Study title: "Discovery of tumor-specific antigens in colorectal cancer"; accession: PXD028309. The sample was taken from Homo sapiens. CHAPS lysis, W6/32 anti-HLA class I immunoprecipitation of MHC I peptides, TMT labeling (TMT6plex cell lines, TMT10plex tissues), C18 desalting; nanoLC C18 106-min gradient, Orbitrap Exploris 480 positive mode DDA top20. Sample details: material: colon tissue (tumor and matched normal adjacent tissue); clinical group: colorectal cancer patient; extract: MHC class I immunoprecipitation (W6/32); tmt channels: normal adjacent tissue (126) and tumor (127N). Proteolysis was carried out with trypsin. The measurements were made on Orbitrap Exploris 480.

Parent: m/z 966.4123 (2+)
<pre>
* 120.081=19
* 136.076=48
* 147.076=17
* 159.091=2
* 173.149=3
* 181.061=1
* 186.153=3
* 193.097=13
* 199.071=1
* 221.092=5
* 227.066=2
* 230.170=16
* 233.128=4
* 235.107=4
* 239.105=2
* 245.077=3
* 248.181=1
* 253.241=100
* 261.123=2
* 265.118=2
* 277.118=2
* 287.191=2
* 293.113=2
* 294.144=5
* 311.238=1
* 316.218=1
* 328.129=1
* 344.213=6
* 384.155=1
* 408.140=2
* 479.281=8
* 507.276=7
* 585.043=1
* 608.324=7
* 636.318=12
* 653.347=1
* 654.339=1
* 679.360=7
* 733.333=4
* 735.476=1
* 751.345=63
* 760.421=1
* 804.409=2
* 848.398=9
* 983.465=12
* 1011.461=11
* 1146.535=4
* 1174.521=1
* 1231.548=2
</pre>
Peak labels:
120.081: imm. F
136.076: imm. Y
147.076: y1
193.097: internal GY-28
221.092: internal GY
227.066: internal ED-18
230.170: tag ion
233.128: internal PY-28
245.077: internal ED
261.123: internal PY
265.118: internal YE-28
277.118: y2-17
287.191: b1
293.113: internal YE
294.144: y2
316.218: a2
344.213: b2
384.155: internal YYG
408.140: internal YED
479.281: a3
507.276: b3
608.324: a4
636.318: b4
733.333: b5-18
751.345: b5
848.398: b6
983.465: a7
1011.461: b7
1146.535: a8
1174.521: b8
1231.548: b9
Top hit: (+229.16)-GGYEDPYYGYEDFQ - near certain
Formula: C87[13C]4H115N16[15N]O30 | Theoretical neutral mass: 1930.8100 Da | Precursor mass error: +0.0 ppm | Intensity explained: 69% | Protein: Heterogeneous nuclear ribonucleoprotein Q (SYNCRIP, O60506) | Position in protein: 479-492 | Neutral mass: 1930.810 Da | Termini: one end was not made by the enzyme | Order not shown by the fragments: Y10-D12